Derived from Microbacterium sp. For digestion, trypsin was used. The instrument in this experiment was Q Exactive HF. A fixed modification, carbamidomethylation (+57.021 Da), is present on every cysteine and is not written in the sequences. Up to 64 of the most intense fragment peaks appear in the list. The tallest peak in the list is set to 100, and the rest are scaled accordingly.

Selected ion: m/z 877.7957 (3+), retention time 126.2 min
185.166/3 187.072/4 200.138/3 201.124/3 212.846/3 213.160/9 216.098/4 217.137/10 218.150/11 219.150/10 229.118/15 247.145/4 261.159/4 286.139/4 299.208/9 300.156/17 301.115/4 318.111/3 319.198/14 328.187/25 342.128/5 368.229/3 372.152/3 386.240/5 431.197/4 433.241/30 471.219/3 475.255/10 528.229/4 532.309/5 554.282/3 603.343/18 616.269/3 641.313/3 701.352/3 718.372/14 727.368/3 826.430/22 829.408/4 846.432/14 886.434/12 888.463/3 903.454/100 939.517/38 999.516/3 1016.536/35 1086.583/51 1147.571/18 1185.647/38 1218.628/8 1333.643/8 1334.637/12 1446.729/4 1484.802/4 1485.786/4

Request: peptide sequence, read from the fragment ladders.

The precursor appears at m/z 877.7957 with charge 3+; its neutral mass is 2630.365 Da.

The y ions, taken from the C-terminus, build up from water plus a proton (19.018):
y2 218.150: +199.132 = tentatively A + K, order unknown
y3 319.198: +101.048 = T
y4 433.241: +114.043 = N
y5 532.309: +99.068 = V
y6 603.343: +71.034 = A
y7 718.372: +115.029 = D
y8 846.432: +128.060 = Q
y9 903.454: +57.022 = G
y10 1016.536: +113.082 = L/I
y11 1147.571: +131.035 = M
y? 1333.643: +186.072 = tentatively W, or A + D, or E + G, order unknown
y? 1446.729: +113.086 = L/I
What is left from the last y ion to MH+: 1184.64 = a gap (residues unknown)

b series, read from the N-terminus, starting from a proton (1.007):
b2 200.138: +199.131 = tentatively A + K, order unknown
b3 299.208: +99.070 = V
b4 386.240: +87.032 = S
b? 727.368: +341.128 = a gap (residues unknown)
b? 826.430: +99.062 = V
b? 939.517: +113.087 = L/I
b? 1086.583: +147.066 = F
b? 1185.647: +99.064 = V
b? 1484.802: +299.155 = tentatively L/I + W, order unknown

From these steps alone: {199.131}VS{341.128}VLFVL{186.072}MLGQDAVNT{199.132}. L = Leu or Ile.

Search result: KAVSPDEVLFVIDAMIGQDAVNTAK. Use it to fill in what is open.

199.131: KA, 199.132 by calculation
341.128: PDE, 341.122 by calculation
186.072: DA, 186.064 by calculation
199.132: AK, 199.132 by calculation
The peptide's calculated mass is 2630.363 Da.

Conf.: almost certain, 99%
Peak assignments: 903.454 y9, 1086.583 b10, 1185.647 b11, 939.517 b9, 1016.536 y10, 433.241 y4, 328.187 VID internal, 826.430 b8, 603.343 y6, 1147.571 y11, 300.156 IDA internal, 229.118 EV internal, 718.372 y7, 846.432 y8, 319.198 y3, 1334.637 y13 isotope, 886.434 y9-NH3, 218.150 y2, 475.255 FVID internal, 219.150 FV-CO internal, 213.160 VL internal, 299.208 b3, 1333.643 y13, 342.128 PDE internal, 386.240 b4, 532.309 y5, 216.098 NT internal, 261.159 LF internal, 1446.729 y14, 247.145 FV internal, 1484.802 b14, 431.197 IDAM internal, 187.072 DA internal, 301.115 GQD internal, 286.139 DAV internal, 829.408 y8-NH3, 999.516 y10-NH3, 701.352 y7-NH3, 727.368 b7, 318.111 DAM internal, 185.166 VL-CO internal, 554.282 PDEVL internal, 201.124 y2-NH3, 368.229 b4-H2O, 372.152 GQDA internal, 200.138 b2